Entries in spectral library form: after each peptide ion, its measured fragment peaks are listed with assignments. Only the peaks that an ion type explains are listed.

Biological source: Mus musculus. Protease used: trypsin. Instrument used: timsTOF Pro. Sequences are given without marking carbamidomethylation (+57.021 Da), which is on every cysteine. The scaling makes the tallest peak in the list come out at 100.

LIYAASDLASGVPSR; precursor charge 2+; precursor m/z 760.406
359.199/41 <y3>
390.243/11 <b3>
458.268/21 <y4>
515.295/32 <y5>
602.320/24 <y6>
673.361/58 <y7>
716.362/16 <b7-H2O>
734.367/29 <b7>
786.442/67 <y8>
847.452/13 <b8>
918.485/38 <b9>
1005.522/9 <b10>
1130.571/36 <y12>
1161.610/13 <b12>
1293.633/100 <y13>
1519.799/52 <precursor>
Confidence in the match: 99%

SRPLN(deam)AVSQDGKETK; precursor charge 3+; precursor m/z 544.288
320.679/12 <b6++>
496.256/23 <y9++>
562.320/39 <y5>
569.303/39 <b5>
612.345/11 <a6>
622.338/13 <b6-H2O>
640.337/100 <b6>
677.340/51 <y6>
711.413/25 <a7>
739.402/45 <b7>
788.384/29 <y7-NH3>
805.405/23 <y7>
808.440/16 <b8-H2O>
826.434/11 <b8>
892.435/74 <y8>
1366.680/17 <b13-NH3>
1383.690/34 <b13>
Confidence in the match: 95%